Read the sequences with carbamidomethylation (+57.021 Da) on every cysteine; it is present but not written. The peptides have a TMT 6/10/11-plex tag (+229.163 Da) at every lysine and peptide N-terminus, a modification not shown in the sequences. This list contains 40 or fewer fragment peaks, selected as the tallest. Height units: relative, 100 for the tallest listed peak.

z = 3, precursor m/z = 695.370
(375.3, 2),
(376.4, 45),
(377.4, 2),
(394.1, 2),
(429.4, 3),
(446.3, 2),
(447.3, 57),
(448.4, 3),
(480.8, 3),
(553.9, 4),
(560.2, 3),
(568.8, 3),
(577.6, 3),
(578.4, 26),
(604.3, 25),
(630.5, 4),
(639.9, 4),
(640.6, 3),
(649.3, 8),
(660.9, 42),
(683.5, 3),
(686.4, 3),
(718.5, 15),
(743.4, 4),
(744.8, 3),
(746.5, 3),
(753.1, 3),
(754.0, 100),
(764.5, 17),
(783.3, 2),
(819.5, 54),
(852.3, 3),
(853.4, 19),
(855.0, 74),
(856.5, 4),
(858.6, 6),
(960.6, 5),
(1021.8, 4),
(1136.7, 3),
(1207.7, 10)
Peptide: ETGLLDYDAIDAMAK
Probability: 99%
Modified residues: only the fixed ones | Calculated mass: 2083.0913 Da | Intensity explained: 87% | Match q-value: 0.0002 | Source protein: Serine hydroxymethyltransferase (PAPYR_5925, A0ABQ8UKY6) | Position in protein: 228-242 | Organism: Paratrimastix pyriformis | Residues whose order the peaks leave open: E1-L4
Peak labels:
y1 376.4
y2 447.3
y3 578.4
y4 649.3
y5 764.5
b4 630.5
b5 743.4
b6 858.6
b7 1021.8
b8 1136.7
b8^2 568.8
b9 1207.7
b9^2 604.3
b10^2 660.9
b11^2 718.5
b12^2 754.0
b13^2 819.5
b14^2 855.0
y2-18 429.4
y5-18 746.5
y1 M+1 377.4
y2 M+1 448.4

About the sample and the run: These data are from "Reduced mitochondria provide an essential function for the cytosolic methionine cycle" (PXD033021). Species sampled: Paratrimastix pyriformis. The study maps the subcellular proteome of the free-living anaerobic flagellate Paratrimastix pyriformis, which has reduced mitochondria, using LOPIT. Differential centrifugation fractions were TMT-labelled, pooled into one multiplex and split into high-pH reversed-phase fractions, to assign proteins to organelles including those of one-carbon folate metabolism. Experimental condition: material: cells; tmt channels: differential centrifugation subcellular fractions (LOPIT). The protease here was trypsin. Fragmentation by CID; spectra measured on Orbitrap Fusion. Fragment m/z values are accurate only to about 0.5.